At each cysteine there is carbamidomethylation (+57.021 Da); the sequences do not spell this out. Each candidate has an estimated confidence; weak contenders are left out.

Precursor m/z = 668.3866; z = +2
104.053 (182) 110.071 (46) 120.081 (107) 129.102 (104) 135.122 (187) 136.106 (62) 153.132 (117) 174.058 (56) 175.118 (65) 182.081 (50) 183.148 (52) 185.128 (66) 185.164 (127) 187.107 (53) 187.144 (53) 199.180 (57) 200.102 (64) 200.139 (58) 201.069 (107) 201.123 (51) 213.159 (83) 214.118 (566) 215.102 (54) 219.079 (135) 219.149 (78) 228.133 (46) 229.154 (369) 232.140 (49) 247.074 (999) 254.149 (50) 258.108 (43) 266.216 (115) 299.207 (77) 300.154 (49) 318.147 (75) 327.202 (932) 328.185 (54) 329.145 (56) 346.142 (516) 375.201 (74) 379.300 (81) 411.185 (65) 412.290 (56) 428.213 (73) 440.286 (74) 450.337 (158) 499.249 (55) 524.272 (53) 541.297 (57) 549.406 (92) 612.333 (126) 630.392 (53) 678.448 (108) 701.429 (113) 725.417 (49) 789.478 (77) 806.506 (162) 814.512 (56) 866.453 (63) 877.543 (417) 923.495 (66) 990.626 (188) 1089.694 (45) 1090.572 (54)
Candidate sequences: {"MDVLAQEVALLK[+6.0201]": 0.99}
Mods: a heavy SILAC label on K12 | Formula: C53[13C]6H104N14O18S | Calculated mass: 1334.7575 Da | Intensity explained: 53% | Backbone bonds with an ion: 10 of 11 | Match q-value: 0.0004 | Source protein: Tetranectin (Clec3b, P43025) | Organism: Mus musculus | Measured neutral mass: 1334.759 Da | Residues whose order the peaks leave open: M1-D2
Labelled peaks: imm M at 104.053, y1-H2O at 135.122, y1-NH3 at 136.106, y1 at 153.132, internal LA at 185.128, internal VL-CO at 185.164, internal DV-CO at 187.107, internal AQ at 200.102, internal VL at 213.159, internal DV at 215.102, a2 at 219.079, b2 at 247.074, internal QE at 258.108, y2 at 266.216, internal EVA at 300.154, a3 at 318.147, internal DVL at 328.185, internal AQE at 329.145, b3 at 346.142, y3 at 379.300, internal AQEV at 428.213, y4 at 450.337, y5 at 549.406, y6 at 678.448, y7-NH3 at 789.478, y7 at 806.506, y8 at 877.543, y9 at 990.626, y10 at 1089.694

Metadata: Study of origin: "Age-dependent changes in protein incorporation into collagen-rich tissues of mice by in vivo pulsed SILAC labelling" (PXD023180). The sample was obtained from Mus musculus. Sample conditions: treatment: pulsed SILAC heavy lysine diet. The sample was digested using trypsin. The fragmentation method was HCD.